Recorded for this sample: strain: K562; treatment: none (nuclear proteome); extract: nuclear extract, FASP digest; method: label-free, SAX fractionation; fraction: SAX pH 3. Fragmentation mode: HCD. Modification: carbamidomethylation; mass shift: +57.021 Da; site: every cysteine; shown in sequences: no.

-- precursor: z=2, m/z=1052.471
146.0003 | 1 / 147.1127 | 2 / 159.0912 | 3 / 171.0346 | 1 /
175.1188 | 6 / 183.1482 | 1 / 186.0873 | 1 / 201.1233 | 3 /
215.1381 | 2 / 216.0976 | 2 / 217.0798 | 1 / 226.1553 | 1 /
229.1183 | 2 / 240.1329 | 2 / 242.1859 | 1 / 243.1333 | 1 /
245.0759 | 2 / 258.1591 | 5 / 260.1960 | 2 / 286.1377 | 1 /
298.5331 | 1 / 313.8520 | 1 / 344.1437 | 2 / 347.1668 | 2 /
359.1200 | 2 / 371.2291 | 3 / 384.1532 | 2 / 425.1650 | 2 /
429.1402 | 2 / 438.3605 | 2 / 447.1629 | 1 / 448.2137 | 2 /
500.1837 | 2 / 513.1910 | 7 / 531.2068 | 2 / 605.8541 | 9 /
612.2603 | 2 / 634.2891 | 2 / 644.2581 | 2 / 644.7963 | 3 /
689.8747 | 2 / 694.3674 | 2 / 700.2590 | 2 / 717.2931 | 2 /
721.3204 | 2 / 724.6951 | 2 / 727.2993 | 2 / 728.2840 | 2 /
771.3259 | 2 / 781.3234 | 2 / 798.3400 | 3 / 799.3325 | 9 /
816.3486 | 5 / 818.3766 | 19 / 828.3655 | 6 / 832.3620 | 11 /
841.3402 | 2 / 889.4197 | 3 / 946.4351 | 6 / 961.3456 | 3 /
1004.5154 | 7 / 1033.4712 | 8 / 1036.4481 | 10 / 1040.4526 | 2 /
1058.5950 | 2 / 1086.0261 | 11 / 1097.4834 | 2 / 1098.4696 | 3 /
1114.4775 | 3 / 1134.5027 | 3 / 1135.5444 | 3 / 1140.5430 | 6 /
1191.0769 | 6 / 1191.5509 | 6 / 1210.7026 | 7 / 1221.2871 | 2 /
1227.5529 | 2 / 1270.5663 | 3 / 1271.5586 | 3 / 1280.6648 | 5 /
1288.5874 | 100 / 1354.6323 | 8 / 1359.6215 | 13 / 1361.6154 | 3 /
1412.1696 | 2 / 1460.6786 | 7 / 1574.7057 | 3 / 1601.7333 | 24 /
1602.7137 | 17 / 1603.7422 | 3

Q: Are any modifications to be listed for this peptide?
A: Nope.

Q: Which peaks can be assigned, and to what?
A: 175.1188 (y1), 347.1668 (y3), 448.2137 (y4), 634.2891 (y5), 721.3204 (y6), 818.3766 (y7), 889.4197 (y8), 946.4351 (y9), 1033.4712 (y10), 1134.5027 (y11), 1191.5509 (y12), 1288.5874 (y13), 644.7963 (y13++), 1359.6215 (y14), 1460.6786 (y15), 1574.7057 (y16), 644.2581 (b5), 816.3486 (b7), 1270.5663 (y13-H2O), 1271.5586 (y13-NH3), 727.2993 (b6-H2O), 728.2840 (b6-NH3), 798.3400 (b7-H2O), 799.3325 (b7-NH3), 258.1591 (a2), 216.0976 (int(NT)), 217.0798 (int(DE-CO)), 245.0759 (int(DE)), 344.1437 (int(VDE)), 359.1200 (int(DEN)), 159.0912 (imm(W))

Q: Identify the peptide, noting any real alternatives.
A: {"WVDENTAPGTSGAPSWTGDR": 0.99}

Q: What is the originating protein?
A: DNA topoisomerase 3-alpha (TOP3A, Q13472), residues 935 to 954.

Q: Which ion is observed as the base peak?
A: At m/z 1288.5874 the ion is y13, which denotes the last 13 residues (PGTSGAPSWTGDR), charge 1+.

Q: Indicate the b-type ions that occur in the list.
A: b5 and b7.